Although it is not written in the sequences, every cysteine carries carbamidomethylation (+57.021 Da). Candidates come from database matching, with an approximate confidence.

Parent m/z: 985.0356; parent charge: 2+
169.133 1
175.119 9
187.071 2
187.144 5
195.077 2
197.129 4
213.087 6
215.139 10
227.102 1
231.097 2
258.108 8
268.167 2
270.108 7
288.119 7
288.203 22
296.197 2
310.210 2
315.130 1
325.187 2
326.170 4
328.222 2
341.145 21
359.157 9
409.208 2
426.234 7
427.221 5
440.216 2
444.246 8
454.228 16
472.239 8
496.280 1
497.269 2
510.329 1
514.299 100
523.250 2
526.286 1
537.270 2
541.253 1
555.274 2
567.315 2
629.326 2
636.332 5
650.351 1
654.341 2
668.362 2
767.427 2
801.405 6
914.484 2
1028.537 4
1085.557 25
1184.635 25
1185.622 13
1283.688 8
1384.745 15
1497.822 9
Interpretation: AGETIITVVGNLTADPELR - almost certain
Modified residues: none
Formula: C85H145N23O30
Theoretical neutral mass: 1968.0528 Da
Bond coverage: 14 of 18
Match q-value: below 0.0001
Precursor neutral mass: 1968.057 Da
Fragment assignments: y4 514.299, y11 1184.635, y10 1085.557, y2 288.203, b4-H2O 341.145, b5-H2O 454.228, y13 1384.745, int(TI) 215.139, y1 175.119, b4 359.157, y14 1497.822, b3 258.108, y12 1283.688, b5 472.239, a5 444.246, int(GET-H2O) 270.108, int(GET) 288.119, int(DP) 213.087, y7 801.405, int(TI-CO) 187.144, int(TI-H2O) 197.129, y9 1028.537, int(GE) 187.071, y4-NH3 497.269, b7-H2O 668.362, y5 629.326, y8 914.484, int(TII-H2O) 310.210, b8-H2O 767.427, int(ET) 231.097, b6-H2O 567.315, int(TII) 328.222, y4-H2O 496.280, int(PE) 227.102

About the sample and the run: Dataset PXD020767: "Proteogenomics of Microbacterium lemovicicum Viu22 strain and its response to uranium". The sample was sourced from Microbacterium sp. LEw-1055. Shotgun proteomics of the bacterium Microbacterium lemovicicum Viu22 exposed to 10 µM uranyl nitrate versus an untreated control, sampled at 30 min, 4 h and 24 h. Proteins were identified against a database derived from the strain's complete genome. Recorded for this sample: strain: Viu22. The peptides result from digestion with trypsin. Source instrument: Q Exactive HF.